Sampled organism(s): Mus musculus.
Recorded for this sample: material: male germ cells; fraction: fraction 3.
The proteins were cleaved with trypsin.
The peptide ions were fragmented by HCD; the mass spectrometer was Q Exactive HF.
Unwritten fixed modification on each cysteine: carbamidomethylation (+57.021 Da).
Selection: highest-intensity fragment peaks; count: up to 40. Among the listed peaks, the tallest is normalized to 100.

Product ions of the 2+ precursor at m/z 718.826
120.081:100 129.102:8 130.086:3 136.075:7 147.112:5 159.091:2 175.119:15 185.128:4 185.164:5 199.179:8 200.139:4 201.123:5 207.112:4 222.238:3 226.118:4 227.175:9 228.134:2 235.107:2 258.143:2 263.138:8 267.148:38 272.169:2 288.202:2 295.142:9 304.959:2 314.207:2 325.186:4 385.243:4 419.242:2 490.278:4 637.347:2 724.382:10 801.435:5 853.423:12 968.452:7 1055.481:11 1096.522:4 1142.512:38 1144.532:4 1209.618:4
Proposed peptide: FFSSDESFAMIR
Match confidence: 0.99
Molecular formula: C65H93N15O20S
Theoretical neutral mass: 1435.6442 Da
Bonds covered: 10 of 11
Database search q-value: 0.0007
Protein match: Succinyl-CoA:3-ketoacid coenzyme A transferase 1, mitochondrial (Oxct1, Q9D0K2)
Protein positions: 379-390
Precursor neutral mass: 1435.637 Da
Termini: one end was not made by the enzyme
Order not fixed by the main ion series: none
Peak assignments: 120.081 [F immonium], 267.148 [a2], 1142.512 [y10], 175.119 [y1], 853.423 [y7], 1055.481 [y9], 724.382 [y6], 295.142 [b2], 968.452 [y8], 490.278 [y4], 207.112 [int. FS-CO], 235.107 [int. FS], 637.347 [y5], 288.202 [y2], 419.242 [y3]